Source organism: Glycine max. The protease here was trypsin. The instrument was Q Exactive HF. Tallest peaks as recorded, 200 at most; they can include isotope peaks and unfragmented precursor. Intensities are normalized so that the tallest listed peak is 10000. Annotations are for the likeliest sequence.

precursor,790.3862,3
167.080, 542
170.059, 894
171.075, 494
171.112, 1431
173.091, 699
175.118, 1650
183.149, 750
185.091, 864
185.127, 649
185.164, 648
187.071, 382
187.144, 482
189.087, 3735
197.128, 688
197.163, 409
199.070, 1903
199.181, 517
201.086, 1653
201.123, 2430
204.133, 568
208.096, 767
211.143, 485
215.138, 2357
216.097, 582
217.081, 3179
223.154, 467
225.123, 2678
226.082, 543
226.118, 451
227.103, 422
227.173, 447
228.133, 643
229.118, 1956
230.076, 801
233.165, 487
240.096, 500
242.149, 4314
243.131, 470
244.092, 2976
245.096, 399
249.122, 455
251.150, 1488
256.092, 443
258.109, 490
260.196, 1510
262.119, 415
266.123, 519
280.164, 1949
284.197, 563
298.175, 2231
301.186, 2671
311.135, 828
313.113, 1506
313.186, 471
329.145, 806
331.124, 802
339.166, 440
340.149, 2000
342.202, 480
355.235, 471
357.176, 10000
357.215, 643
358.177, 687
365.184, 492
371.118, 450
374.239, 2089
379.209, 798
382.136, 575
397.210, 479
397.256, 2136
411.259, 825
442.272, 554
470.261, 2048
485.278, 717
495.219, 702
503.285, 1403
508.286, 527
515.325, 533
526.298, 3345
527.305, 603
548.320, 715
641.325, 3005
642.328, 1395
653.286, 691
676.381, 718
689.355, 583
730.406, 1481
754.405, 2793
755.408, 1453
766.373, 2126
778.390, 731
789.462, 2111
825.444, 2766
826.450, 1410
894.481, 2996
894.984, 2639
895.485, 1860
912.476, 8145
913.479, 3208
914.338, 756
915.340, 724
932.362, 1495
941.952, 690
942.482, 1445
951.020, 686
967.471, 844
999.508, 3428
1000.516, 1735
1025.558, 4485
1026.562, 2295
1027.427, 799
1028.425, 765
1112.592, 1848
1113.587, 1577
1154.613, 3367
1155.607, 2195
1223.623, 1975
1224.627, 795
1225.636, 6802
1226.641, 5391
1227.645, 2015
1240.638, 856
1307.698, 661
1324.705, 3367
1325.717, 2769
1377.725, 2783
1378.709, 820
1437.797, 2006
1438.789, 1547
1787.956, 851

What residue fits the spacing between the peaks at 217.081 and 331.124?
The two peaks differ by 114.043; this matches asparagine (N), residue mass 114.043.

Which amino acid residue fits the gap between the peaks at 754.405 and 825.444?
Spacing 71.039 -> alanine (A), residue mass 71.037.

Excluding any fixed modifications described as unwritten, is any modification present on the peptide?
Modifications to report: none.

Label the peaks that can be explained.
189.087: a2
199.070: b2-H2O
217.081: b2
260.196: y2
284.197: int ALV
311.135: int EQA-H2O
313.113: b3-H2O
313.186: int QAL
329.145: int EQA
331.124: b3
355.235: int ALVA
382.136: int DEH
397.256: y3
495.219: int LDEH
508.286: y4-H2O
526.298: y4
527.305: y4 M+1
641.325: y5
642.328: y5 M+1
754.405: y6
755.408: y6 M+1
825.444: y7
826.450: y7 M+1
912.476: y8
913.479: y8 M+1
914.338: b9-H2O
915.340: b9-H2O M+1
932.362: b9
1025.558: y9
1026.562: y9 M+1
1027.427: b10-H2O
1028.425: b10-H2O M+1
1154.613: y10
1155.607: y10 M+1
1225.636: y11
1226.641: y11 M+1
1227.645: y11 M+2
1324.705: y12
1325.717: y12 M+1
1437.797: y13
1438.789: y13 M+1

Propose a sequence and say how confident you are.
1) DTNDGTEQALVAELSALDEHLK (confidence 99%)
Apparently also in the isolation window: LQDILPSIIHQLGPDNLENLK, 3+, precursor 790.77. Ions: b2 242.149, b3 357.176, y3 374.239, b4 470.261, y4 503.285, y6 730.406, y8 942.482, y9 999.508, y10 1112.592, y16 1787.956